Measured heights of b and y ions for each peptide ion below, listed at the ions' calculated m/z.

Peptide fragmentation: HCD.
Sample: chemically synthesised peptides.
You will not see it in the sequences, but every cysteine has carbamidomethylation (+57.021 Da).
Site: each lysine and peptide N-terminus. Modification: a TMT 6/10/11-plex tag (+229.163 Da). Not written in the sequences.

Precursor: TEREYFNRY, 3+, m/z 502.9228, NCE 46
182.081 11 y1
308.684 46 b3^2+
331.218 71 b1
338.182 13 y2
373.206 48 b4^2+
452.225 34 y3
454.737 30 b5^2+
460.260 73 b2
524.254 5 y7^2+
528.272 11 b6^2+
585.293 22 b7^2+
599.294 100 y4
762.357 26 y5
908.468 3 b5
1055.536 1 b6
1169.579 2 b7

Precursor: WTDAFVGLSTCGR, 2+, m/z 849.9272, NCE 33
175.119 5 y1
232.140 1 y2
416.250 12 b1
517.297 3 b2
580.251 3 y5
632.324 25 b3
693.335 1 y6
703.361 9 b4
750.356 7 y7
850.430 100 b5
949.498 7 b6
996.493 6 y9
1006.520 8 b7
1067.530 27 y10
1119.604 5 b8
1182.557 6 y11
1283.605 13 y12

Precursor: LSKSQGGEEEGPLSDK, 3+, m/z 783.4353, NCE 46
343.254 35 b1
376.276 100 y1
394.276 6 b3^2+
430.286 21 b2
437.792 8 b4^2+
491.303 24 y2
501.821 10 b5^2+
530.332 9 b6^2+
558.843 11 b7^2+
578.335 45 y3
623.364 24 b8^2+
687.885 16 b9^2+
691.419 13 y4
752.406 8 b10^2+
780.917 8 b11^2+
787.544 6 b3
788.472 11 y5
845.493 21 y6
874.576 4 b4
974.536 2 y7
1002.635 3 b5
1103.578 2 y8
1116.678 3 b7
1245.720 3 b8
1374.763 2 b9

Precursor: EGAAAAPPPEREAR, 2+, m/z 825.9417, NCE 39
175.119 27 y1
246.156 35 y2
359.213 29 b1
375.199 15 y3
416.234 13 b2
476.254 9 y8^2+
487.271 37 b3
531.300 17 y4
558.308 44 b4
629.346 73 b5
646.839 28 y13^2+
700.383 100 b6
703.367 6 b12^2+
738.886 7 b13^2+
797.435 6 b7
854.448 6 y7
951.501 31 y8
1022.538 6 y9
1093.575 5 y10
1276.685 5 b11
1405.727 6 b12
1476.764 7 b13

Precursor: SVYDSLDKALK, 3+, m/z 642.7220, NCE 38
317.202 32 b1
376.276 42 y1
416.271 20 b2
459.331 100 y4^2+
489.360 21 y2
516.845 11 y5^2+
560.397 17 y3
579.334 13 b3
616.903 68 y7^2+
674.416 11 y8^2+
683.885 10 b8^2+
694.361 54 b4
719.403 19 b9^2+
755.948 28 y9^2+
775.945 12 b10^2+
781.393 10 b5
805.482 10 y10^2+
1009.504 41 b7

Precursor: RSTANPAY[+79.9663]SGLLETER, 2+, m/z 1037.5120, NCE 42
175.119 100 y1
304.162 11 y2
386.271 24 b1
405.209 44 y3
534.252 11 y4
585.779 15 b8^2+
645.388 11 b4
647.336 12 y5
657.806 17 b10^2+
658.300 6 y11^2+
759.431 33 b5
760.420 11 y6
817.441 10 y7
904.473 10 y8
927.521 8 b7
1315.593 9 y11

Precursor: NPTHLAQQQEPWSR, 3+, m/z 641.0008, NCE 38
175.119 14 y1
262.151 8 y2
273.145 4 y4^2+
340.190 100 b4^2+
344.213 31 b1
396.732 34 b5^2+
432.250 24 b6^2+
441.266 9 b2
448.230 4 y3
496.280 14 b7^2+
542.314 82 b3
545.283 59 y4
560.309 8 b8^2+
624.338 3 b9^2+
674.326 11 y5
679.372 38 b4
688.860 2 b10^2+
792.457 7 b5
802.384 15 y6
863.494 6 b6
930.443 14 y7
991.552 1 b7
1058.501 15 y8
1129.538 20 y9
1242.623 4 y10
1379.682 1 y11